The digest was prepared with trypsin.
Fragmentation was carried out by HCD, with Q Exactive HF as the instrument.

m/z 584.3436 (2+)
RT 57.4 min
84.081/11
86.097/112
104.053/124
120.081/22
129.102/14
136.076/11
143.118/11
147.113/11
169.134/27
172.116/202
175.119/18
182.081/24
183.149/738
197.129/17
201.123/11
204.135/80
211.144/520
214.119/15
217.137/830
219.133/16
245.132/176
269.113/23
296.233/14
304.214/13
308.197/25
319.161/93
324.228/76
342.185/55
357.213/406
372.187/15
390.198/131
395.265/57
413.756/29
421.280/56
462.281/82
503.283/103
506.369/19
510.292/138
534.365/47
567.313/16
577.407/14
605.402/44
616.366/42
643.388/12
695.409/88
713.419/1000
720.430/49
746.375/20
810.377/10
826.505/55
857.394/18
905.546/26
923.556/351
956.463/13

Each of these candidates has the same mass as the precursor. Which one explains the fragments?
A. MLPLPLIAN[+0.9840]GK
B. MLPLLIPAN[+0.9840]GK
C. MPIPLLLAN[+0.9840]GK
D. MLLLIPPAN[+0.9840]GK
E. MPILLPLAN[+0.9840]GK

(A)

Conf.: high
Identified fragments: {"y1": 147.11, "y2": 204.14, "y3": 319.16, "y4": 390.20, "y5": 503.28, "y6": 616.37, "y7": 713.42, "y7 2+": 357.21, "y8": 826.51, "y8 2+": 413.76, "y9": 923.56, "y9 2+": 462.28, "b2": 245.13, "b3": 342.19, "y1-H2O": 129.10, "y4-H2O": 372.19, "a2": 217.14, "internal-LP-CO": 183.15, "internal-LP": 211.14, "internal-PLP": 308.20, "internal-LPL": 324.23, "internal-PLIA": 395.27, "internal-LPLP": 421.28, "internal-PLIAN[+0.9840]": 510.29, "internal-PLPLI": 534.37, "internal-PLIAN[+0.9840]G": 567.31, "internal-PLPLIA": 605.40, "imm(K-NH3)": 84.08, "imm(L/I)": 86.10, "imm(M)": 104.05}